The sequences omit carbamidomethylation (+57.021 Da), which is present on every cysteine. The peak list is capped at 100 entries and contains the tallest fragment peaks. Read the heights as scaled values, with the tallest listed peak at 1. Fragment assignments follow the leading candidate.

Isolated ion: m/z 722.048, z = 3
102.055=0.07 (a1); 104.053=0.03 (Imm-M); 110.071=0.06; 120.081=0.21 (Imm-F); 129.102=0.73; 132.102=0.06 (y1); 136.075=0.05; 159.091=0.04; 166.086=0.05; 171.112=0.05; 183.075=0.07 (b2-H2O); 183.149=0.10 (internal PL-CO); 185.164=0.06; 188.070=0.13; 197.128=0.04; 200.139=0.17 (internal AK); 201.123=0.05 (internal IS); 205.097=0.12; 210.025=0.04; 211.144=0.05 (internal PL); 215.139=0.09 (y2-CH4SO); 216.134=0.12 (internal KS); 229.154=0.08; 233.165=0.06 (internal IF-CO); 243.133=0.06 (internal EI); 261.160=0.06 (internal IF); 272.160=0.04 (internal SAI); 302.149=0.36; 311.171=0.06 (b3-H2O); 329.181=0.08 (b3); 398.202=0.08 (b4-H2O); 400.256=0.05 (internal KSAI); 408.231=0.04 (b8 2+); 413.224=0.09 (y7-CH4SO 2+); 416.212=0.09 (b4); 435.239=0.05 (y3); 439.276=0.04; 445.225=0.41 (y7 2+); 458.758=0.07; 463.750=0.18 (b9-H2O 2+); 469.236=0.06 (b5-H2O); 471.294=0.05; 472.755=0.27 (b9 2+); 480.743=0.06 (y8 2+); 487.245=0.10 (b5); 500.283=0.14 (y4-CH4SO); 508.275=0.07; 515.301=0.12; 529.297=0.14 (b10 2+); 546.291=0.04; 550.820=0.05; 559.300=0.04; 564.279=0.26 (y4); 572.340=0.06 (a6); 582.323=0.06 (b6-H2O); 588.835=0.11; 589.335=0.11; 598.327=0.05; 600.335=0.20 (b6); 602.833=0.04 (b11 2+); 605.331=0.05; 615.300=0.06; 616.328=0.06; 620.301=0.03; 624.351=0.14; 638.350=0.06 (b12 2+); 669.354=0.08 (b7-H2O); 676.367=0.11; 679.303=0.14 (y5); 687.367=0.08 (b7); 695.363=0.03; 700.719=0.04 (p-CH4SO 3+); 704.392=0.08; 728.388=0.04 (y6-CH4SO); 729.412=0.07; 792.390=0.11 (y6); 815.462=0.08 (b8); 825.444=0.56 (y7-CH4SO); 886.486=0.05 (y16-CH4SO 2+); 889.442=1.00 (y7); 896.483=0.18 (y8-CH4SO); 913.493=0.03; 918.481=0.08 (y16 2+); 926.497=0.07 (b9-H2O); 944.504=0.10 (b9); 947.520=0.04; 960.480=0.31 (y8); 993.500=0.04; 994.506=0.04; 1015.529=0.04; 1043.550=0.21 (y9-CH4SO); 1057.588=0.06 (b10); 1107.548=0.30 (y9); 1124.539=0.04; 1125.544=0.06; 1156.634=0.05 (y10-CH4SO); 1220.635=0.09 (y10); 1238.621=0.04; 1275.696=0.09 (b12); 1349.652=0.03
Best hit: [Acetyl]-SAKSAISKEIFAPLDERM[Oxidation]L
Probability correct: 99%
Not ruled out: none in contention
Modifications: acetylation on the N-terminus and oxidation on M18; Calculated mass: 2163.1246 Da; From protein: Syntaxin-binding protein 6 (STXBP6, Q8NFX7); Residues: 2-20; Observed mass: 2163.122 Da

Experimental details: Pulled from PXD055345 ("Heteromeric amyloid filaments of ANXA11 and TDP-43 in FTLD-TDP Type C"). The sample under study is from Homo sapiens. The sample: material: prefrontal cortex, sarkosyl-insoluble filament extract; clinical group: FTLD-TDP type C; extract: sarkosyl-insoluble, chymotrypsin digest; fraction: 4. Digestion protease: chymotrypsin. MS2 spectra: HCD, acquired on Q Exactive Plus.